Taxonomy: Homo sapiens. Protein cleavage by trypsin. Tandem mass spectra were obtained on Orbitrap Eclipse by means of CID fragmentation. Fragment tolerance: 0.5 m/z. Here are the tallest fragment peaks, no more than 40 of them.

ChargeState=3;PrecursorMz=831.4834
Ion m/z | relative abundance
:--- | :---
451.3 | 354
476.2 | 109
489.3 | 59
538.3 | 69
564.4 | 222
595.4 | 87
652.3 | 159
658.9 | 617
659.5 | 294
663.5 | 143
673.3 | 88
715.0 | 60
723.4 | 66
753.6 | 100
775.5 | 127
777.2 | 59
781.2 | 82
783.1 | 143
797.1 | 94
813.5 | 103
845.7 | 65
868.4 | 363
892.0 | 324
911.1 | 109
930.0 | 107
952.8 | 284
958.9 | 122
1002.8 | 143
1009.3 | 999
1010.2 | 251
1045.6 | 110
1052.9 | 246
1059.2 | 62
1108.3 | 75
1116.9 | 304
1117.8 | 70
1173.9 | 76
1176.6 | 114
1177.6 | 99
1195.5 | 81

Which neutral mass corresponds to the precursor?
Evaluating 3 × (m/z − 1.00728) gives 2491.428 Da.

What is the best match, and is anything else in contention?
(tmtpro)-ALPGQLK(tmtpro)PFETLLSQNQ
How sure: 99%
Lower-ranked matches: -

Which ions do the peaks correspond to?
476.2 -> y4; 489.3 -> b2; 658.9 -> b7++; 753.6 -> b5-H2O; 781.2 -> b9++; 845.7 -> b10++; 952.8 -> b12++; 1002.8 -> y15++; 1009.3 -> b13++; 1052.9 -> b14++; 1059.2 -> y16++; 1116.9 -> b15++; 1173.9 -> b16++; 1176.6 -> y10; 1177.6 -> y10 13C

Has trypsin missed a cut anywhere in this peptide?
The peptide contains none.

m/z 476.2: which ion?
The annotation at m/z 476.2 is y4, which stands for the last 4 residues (SQNQ), charge 1+.

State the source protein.
Glutathione S-transferase P (GSTP1, P09211), residues 122 to 138.